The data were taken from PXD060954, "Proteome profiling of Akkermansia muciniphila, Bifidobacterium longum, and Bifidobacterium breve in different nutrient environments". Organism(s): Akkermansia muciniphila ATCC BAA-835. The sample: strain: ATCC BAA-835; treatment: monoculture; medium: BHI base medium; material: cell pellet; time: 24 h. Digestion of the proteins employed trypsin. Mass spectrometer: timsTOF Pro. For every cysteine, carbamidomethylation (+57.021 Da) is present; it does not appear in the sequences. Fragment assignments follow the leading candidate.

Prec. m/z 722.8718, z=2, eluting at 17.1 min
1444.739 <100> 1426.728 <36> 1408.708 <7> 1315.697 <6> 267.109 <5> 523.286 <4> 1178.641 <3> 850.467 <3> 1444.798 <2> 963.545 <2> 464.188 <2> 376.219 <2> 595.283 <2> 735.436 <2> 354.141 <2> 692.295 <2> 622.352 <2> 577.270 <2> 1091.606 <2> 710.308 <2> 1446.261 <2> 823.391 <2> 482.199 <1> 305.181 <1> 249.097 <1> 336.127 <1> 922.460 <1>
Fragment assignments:
ion	m/z
precursor+	1444.739
y12+	1315.697
b2+	267.109
y5+	523.286
y11+	1178.641
y8+	850.467
y9+	963.545
b4-H2O+	464.188
y4+	376.219
b5+	595.283
y7+	735.436
b3+	354.141
b6-H2O+	692.295
y6+	622.352
b5-H2O+	577.270
y10+	1091.606
b6+	710.308
b7+	823.391
b4+	482.199
y3+	305.181
b2-H2O+	249.097
b3-H2O+	336.127
b8+	922.460
Peptide call: EHSQLDLVFAGTK [high]
Precursor mass error: -4.7 ppm | Intensity explained: 77% | Backbone bonds with an ion: 10 of 12 | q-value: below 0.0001 | Source protein: Polyribonucleotide nucleotidyltransferase (pnp, B2UNA9) | Residues: 170-182 | Taxon: Akkermansia muciniphila | Neutral mass: 1443.729 Da | Order not fixed by the main ion series: G11-K13